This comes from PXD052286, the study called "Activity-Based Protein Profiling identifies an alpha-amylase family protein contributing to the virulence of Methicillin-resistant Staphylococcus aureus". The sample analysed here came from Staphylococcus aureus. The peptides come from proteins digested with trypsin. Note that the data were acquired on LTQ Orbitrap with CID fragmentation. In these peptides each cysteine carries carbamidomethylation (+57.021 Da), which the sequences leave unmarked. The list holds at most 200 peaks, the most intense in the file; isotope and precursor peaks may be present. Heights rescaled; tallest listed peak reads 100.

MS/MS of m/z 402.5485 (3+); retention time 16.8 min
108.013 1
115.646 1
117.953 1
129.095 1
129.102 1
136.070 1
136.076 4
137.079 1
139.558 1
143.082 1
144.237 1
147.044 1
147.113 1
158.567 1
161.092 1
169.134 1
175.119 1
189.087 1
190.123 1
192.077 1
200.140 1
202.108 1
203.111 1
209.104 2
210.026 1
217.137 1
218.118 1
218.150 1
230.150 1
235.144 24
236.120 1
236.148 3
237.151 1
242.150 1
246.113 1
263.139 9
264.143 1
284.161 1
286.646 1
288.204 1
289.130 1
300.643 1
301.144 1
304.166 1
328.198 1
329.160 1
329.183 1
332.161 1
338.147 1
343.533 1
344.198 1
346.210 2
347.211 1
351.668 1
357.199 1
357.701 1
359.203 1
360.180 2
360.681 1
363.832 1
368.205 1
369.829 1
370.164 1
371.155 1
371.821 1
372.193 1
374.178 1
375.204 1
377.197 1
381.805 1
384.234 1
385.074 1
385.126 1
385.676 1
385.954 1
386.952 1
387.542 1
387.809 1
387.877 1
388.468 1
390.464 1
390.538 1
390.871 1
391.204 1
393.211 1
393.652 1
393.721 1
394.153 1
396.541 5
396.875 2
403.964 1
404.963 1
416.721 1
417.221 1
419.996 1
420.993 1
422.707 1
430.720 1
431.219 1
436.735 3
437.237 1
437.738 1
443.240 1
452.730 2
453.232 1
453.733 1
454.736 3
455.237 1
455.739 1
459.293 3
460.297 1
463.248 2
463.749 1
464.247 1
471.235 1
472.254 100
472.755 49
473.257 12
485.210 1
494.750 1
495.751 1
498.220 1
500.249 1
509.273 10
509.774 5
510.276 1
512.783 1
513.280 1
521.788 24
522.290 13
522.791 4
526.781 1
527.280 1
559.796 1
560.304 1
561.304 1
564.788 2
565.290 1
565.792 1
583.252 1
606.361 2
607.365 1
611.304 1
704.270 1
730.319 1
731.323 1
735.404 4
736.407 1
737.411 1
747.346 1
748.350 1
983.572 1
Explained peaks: 147.113 -> y1 +K, 218.150 -> y2 +A, 346.210 -> y3 +Q, 459.293 -> y4 +I, 230.150 -> y4++, 606.361 -> y5 +F, 735.404 -> y6 +E, 368.205 -> y6++, 436.735 -> y7++ +H, 472.254 -> y8++ +A, 521.788 -> y9++ +V, 263.139 -> b2 +YV, 471.235 -> b4 +AH, 236.120 -> b4++, 300.643 -> b5++ +E, 747.346 -> b6 +F, 374.178 -> b6++, 430.720 -> b7++ +I, 494.750 -> b8++ +Q, 129.102 -> y1-H2O, 200.140 -> y2-H2O, 328.198 -> y3-H2O, 329.183 -> y3-NH3, 359.203 -> y6-H2O++, 463.248 -> y8-H2O++, 512.783 -> y9-H2O++, 235.144 -> a2, 443.240 -> a4, 396.541 -> parent-H2O+++, 209.104 -> AH internal, 242.150 -> IQ internal, 338.147 -> AHE internal, 136.076 -> imm(Y), 137.079 -> imm(Y) isotope, 236.148 -> a2 isotope, 237.151 -> a2 2nd isotope, 264.143 -> b2 isotope, 301.144 -> b5++ isotope, 347.211 -> y3 isotope, 396.875 -> parent-H2O+++ isotope, 431.219 -> b7++ isotope, 437.237 -> y7++ isotope, 437.738 -> y7++ 2nd isotope, 460.297 -> y4 isotope, 463.749 -> y8-H2O++ isotope, 464.247 -> y8-H2O++ 2nd isotope, 472.755 -> y8++ isotope, 473.257 -> y8++ 2nd isotope, 513.280 -> y9-H2O++ isotope, 522.290 -> y9++ isotope, 522.791 -> y9++ 2nd isotope, 607.365 -> y5 isotope, 736.407 -> y6 isotope, 737.411 -> y6 2nd isotope, 748.350 -> b6 isotope
Shortlist: {"YVAHEFIQAK": "confident"}
Formula: C57H84N14O15
Calculated monoisotopic mass: 1204.6241 Da
Error: -0.3 ppm
Cleavages seen: 9 of 9
Species: Staphylococcus aureus
Precursor neutral mass: 1204.624 Da